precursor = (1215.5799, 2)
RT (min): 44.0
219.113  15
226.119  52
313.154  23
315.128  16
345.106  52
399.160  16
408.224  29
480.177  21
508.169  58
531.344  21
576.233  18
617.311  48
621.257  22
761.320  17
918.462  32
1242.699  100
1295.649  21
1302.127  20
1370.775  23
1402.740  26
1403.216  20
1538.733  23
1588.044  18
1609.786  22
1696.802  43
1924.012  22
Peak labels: 617.311 y5+, 918.462 y8+ +STL, 1295.649 y11+ +YTI, 1538.733 y14+ +GAD, 1609.786 y15+ +A, 1696.802 y16+ +S, 345.106 b3+ +DDN, 508.169 b4+ +Y, 621.257 b5+ +L, 315.128 internal AGAD
Possible peptides: {"DDNYLLSAGADYTISTLHINSF": "fairly high, 90%"}
Modifications: none | Formula: C108H160N26O38 | Calculated monoisotopic mass: 2429.1387 Da | Error: +2.7 ppm | Neutral mass: 2429.145 Da

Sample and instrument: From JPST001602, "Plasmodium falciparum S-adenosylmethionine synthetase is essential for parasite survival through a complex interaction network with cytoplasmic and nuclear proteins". The proteins were cleaved with trypsin. Fragmentation mode: HCD.